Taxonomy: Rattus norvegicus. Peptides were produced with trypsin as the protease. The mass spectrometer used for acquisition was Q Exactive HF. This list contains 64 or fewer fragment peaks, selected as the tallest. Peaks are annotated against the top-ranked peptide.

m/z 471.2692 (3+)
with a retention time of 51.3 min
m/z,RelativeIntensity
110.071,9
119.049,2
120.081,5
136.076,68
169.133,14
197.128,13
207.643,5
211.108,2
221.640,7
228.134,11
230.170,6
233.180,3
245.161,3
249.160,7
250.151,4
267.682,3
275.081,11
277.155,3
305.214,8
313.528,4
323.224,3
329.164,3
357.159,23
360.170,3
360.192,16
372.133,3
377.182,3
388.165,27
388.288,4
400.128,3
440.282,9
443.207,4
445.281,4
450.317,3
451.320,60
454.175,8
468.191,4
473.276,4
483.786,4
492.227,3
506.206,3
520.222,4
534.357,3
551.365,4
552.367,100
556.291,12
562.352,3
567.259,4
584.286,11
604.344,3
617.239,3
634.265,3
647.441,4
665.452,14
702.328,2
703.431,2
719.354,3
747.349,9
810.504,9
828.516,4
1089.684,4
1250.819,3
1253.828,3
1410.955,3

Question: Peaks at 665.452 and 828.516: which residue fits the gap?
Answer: The residue matching the gap of 163.064 is tyrosine (Y), residue mass 163.063.

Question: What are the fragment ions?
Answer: 451.320 [y(1)] | 552.367 [y(2)] | 665.452 [y(3)] | 828.516 [y(4)] | 228.134 [b(2)] | 388.165 [b(3)] | 584.286 [b(5)] | 747.349 [b(6)] | 534.357 [y(2)-H2O] | 267.682 [y(2)-H2O++] | 647.441 [y(3)-H2O] | 810.504 [y(4)-H2O] | 211.108 [b(2)-NH3] | 468.191 [b(4)-NH3] | 567.259 [b(5)-NH3] | 360.170 [a(3)] | 556.291 [a(5)] | 719.354 [a(6)] | 169.133 [internal-PV-CO] | 197.128 [internal-PV] | 249.160 [internal-YI-CO] | 275.081 [internal-NC[+57.0215]] | 277.155 [internal-YI] | 357.159 [internal-C[+57.0215]PV] | 360.192 [internal-PVY] | 372.133 [internal-NC[+57.0215]P] | 473.276 [internal-PVYI] | 520.222 [internal-C[+57.0215]PVY] | 136.076 [imm Y] | 305.214 [intact tag]

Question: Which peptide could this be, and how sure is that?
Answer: INC[+57.0215]PVYITK[+304.2071] (prob. 99%)

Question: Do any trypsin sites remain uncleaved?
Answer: Missed sites: 0.

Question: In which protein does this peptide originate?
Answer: Dihydropyrimidinase-related protein 1 (Crmp1, Q62950), residues 246 to 254.

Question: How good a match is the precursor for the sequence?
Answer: theoretical_mz=471.2695; error=-0.6 ppm.